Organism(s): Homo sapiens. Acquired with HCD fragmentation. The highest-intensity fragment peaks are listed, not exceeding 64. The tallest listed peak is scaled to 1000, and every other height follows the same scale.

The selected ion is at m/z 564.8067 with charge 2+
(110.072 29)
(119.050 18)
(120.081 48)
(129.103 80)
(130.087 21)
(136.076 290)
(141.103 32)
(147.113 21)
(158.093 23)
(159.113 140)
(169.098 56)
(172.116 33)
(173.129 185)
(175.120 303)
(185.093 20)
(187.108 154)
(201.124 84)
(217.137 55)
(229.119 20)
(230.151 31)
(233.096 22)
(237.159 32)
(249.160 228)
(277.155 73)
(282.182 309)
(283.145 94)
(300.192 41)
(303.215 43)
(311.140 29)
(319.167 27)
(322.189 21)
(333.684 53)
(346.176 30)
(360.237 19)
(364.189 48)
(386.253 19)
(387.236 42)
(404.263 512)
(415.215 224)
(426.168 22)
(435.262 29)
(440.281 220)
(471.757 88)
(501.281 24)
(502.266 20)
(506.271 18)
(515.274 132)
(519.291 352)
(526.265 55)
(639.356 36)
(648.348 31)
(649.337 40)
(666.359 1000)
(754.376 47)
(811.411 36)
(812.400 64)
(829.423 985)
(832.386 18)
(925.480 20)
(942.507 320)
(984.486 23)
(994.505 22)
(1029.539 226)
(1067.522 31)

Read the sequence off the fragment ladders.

The uncharged mass of the precursor at m/z 564.8067 (2+) is 1127.599 Da.

Beginning at water plus a proton (19.018), read the y ions from the C-terminus:
y1 175.120: +156.102 = R
y2 303.215: +128.095 = K
y3 404.263: +101.048 = T
y4 519.291: +115.028 = D
y5 666.359: +147.068 = F
y6 829.423: +163.064 = Y
y7 942.507: +113.084 = L/I
y8 1029.539: +87.032 = S
Interval from the last y ion to the full peptide (MH+): 99.07 = V

With a proton (1.007) as the starting point, the b ladder from the N-terminus reads:
b2 187.108: +186.101 = a gap that fits S + V (order open)
b3 300.192: +113.084 = L/I

The match is the peptide VSLYFDTKR. Its calculated mass is 1127.598 Da. The masses do not tell L from I, so that choice is not read from the ladders.

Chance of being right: 99%
Peak labels: 120.081 [immonium F], 136.076 [immonium Y], 158.093 [y_1-17], 159.113 [a_2], 169.098 [b_2-18], 173.129 [int(SL-28)], 175.120 [y_1], 187.108 [b_2], 201.124 [int(SL)], 230.151 [int(TK)], 249.160 [int(LY-28)], 277.155 [int(LY)], 282.182 [b_3-18], 283.145 [int(YF-28)], 300.192 [b_3], 303.215 [y_2], 311.140 [int(YF)], 333.684 [y_5^2], 346.176 [int(SLY-18)], 364.189 [int(SLY)], 386.253 [y_3-18], 387.236 [y_3-17], 404.263 [y_3], 415.215 [y_6^2], 426.168 [int(YFD)], 471.757 [y_7^2], 501.281 [y_4-18], 502.266 [y_4-17], 506.271 [y_8-18^2], 515.274 [y_8^2], 519.291 [y_4], 648.348 [y_5-18], 649.337 [y_5-17], 666.359 [y_5], 811.411 [y_6-18], 812.400 [y_6-17], 829.423 [y_6], 925.480 [y_7-17], 942.507 [y_7], 1029.539 [y_8]